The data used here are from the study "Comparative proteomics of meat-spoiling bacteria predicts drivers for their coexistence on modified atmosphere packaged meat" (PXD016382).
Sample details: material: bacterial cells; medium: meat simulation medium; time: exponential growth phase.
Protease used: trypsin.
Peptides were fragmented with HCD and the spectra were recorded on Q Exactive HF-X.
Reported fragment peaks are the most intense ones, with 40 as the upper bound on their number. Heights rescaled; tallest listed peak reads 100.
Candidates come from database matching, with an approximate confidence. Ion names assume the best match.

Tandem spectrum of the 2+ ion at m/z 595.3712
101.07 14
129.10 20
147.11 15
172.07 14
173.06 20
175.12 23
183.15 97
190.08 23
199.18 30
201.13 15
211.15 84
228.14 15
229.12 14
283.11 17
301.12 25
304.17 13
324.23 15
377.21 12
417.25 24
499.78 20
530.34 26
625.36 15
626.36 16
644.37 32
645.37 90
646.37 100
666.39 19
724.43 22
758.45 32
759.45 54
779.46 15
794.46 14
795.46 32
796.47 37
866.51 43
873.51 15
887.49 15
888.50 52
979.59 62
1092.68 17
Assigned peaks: 129.10 y1-H2O, 147.11 y1, 183.15 a2, 211.15 b2, 324.23 b3, 666.39 y5, 866.51 y7, 979.59 y8, 1092.68 y9
Best match: PLLSIYKVEK
Chance of being right: 99%
Molecular formula: C57H96N12O15
Monoisotopic mass: 1188.7118 Da
Precursor error: +13.5 ppm
Intensity explained: 31%
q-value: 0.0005
Source protein: Aldehyde-alcohol dehydrogenase (adhE, A0AB35G039)
Residues: 364-373
Species: Leuconostoc gelidum
Neutral mass: 1188.728 Da
Peptide ends: one end was not made by the enzyme